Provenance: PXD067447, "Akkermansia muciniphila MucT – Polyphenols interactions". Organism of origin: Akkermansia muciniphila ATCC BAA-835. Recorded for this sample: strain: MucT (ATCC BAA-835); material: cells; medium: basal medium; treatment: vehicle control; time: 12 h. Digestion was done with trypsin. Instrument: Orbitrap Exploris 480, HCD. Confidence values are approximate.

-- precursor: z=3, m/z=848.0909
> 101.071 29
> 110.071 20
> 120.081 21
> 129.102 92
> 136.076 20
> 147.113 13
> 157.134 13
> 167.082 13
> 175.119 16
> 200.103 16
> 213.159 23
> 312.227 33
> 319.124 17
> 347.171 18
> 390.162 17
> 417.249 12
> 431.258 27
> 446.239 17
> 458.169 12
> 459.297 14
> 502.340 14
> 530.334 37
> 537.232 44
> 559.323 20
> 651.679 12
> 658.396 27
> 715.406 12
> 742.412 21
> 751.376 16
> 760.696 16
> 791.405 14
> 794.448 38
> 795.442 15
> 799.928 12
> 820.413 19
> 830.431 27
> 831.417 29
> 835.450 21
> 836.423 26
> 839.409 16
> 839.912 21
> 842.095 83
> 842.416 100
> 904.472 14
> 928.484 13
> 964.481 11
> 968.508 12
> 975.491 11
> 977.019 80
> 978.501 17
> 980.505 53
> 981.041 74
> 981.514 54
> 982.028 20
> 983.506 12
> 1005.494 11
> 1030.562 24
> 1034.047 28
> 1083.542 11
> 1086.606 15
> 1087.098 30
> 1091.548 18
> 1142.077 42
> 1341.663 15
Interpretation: QMTDNPWADIERKYPINSHVK
Chance of being right: 0.99
Modified residues: none
Chemical formula: C112H172N32O34S
Calculated mass: 2541.2434 Da
Intensity explained: 40%
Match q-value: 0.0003
From protein: 30S ribosomal protein S1 (Amuc_0247, B2UME1)
Protein positions: 255-275
Protein's organism: Akkermansia muciniphila
Measured neutral mass: 2541.251 Da
Order taken from the database: Q1-M2, I10-Y14, P15-V20
Peaks accounted for:
> 101.071 29 (a1)
> 110.071 20 (imm H)
> 120.081 21 (unassigned)
> 129.102 92 (y1-H2O)
> 136.076 20 (imm Y)
> 147.113 13 (y1)
> 157.134 13 (unassigned)
> 167.082 13 (unassigned)
> 175.119 16 (unassigned)
> 200.103 16 (unassigned)
> 213.159 23 (unassigned)
> 312.227 33 (unassigned)
> 319.124 17 (unassigned)
> 347.171 18 (unassigned)
> 390.162 17 (unassigned)
> 417.249 12 (unassigned)
> 431.258 27 (unassigned)
> 446.239 17 (unassigned)
> 458.169 12 (b4-H2O)
> 459.297 14 (unassigned)
> 502.340 14 (unassigned)
> 530.334 37 (unassigned)
> 537.232 44 (unassigned)
> 559.323 20 (unassigned)
> 651.679 12 (unassigned)
> 658.396 27 (unassigned)
> 715.406 12 (unassigned)
> 742.412 21 (y12++)
> 751.376 16 (unassigned)
> 760.696 16 (unassigned)
> 791.405 14 (y13-NH3++)
> 794.448 38 (y7)
> 795.442 15 (unassigned)
> 799.928 12 (y13++)
> 820.413 19 (unassigned)
> 830.431 27 (unassigned)
> 831.417 29 (unassigned)
> 835.450 21 (y14++)
> 836.423 26 (unassigned)
> 839.409 16 (unassigned)
> 839.912 21 (unassigned)
> 842.095 83 (p-H2O+++)
> 842.416 100 (p-NH3+++)
> 904.472 14 (unassigned)
> 928.484 13 (y15++)
> 964.481 11 (unassigned)
> 968.508 12 (y16-NH3++)
> 975.491 11 (unassigned)
> 977.019 80 (y16++)
> 978.501 17 (unassigned)
> 980.505 53 (unassigned)
> 981.041 74 (unassigned)
> 981.514 54 (unassigned)
> 982.028 20 (unassigned)
> 983.506 12 (unassigned)
> 1005.494 11 (unassigned)
> 1030.562 24 (unassigned)
> 1034.047 28 (y17++)
> 1083.542 11 (unassigned)
> 1086.606 15 (unassigned)
> 1087.098 30 (unassigned)
> 1091.548 18 (y18++)
> 1142.077 42 (y19++)
> 1341.663 15 (unassigned)